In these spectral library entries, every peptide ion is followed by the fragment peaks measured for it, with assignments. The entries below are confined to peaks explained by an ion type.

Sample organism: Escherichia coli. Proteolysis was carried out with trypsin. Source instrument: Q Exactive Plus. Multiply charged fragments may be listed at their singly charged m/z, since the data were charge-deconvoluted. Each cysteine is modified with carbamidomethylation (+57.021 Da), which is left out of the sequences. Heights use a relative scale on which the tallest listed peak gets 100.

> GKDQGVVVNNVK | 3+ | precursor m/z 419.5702
129.102 (25) y1-H2O, 130.086 (2) y1-NH3, 147.113 (5) y1, 157.097 (2) internal GV,
171.149 (14) internal VV-CO, 186.124 (10) b2, 199.145 (8) internal VV, 214.119 (9) internal VN,
229.093 (13) internal NN, 235.107 (4) b5-NH3++, 244.093 (7) internal DQ, 246.181 (5) y2,
283.139 (5) b3-H2O, 301.114 (6) internal DQG, 301.150 (5) b3, 313.186 (2) internal VVN,
328.162 (20) internal VNN, 343.197 (2) y3-NH3, 360.225 (9) y3, 372.188 (4) internal KDQ,
400.181 (8) internal DQGV, 412.180 (2) b4-NH3, 427.229 (13) internal VVNN, 429.210 (2) b4,
468.220 (6) b5-H2O, 469.204 (17) b5-NH3, 474.268 (58) y4, 486.231 (24) b5,
556.305 (3) y5-NH3, 557.304 (63) a6, 567.288 (6) b6-H2O, 568.274 (18) b6-NH3,
573.336 (100) y5, 585.299 (38) b6, 656.369 (2) a7, 667.344 (1) b7-NH3,
672.404 (80) y6, 684.365 (9) b7
Estimated confidence: near certain

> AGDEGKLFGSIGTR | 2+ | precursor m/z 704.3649
244.093 (3) b3, 302.099 (1) internal GDE, 333.189 (2) y3, 373.135 (2) b4,
558.253 (2) b6, 590.326 (7) y6, 653.325 (2) b7-H2O, 671.338 (4) b7,
737.394 (13) y7, 818.407 (2) b8, 850.478 (15) y8, 978.572 (3) y9,
1035.594 (8) y10, 1146.625 (2) y11-H2O, 1164.637 (5) y11, 1279.666 (3) y12,
1336.685 (3) y13, 1407.723 (100) prec
Estimated confidence: near certain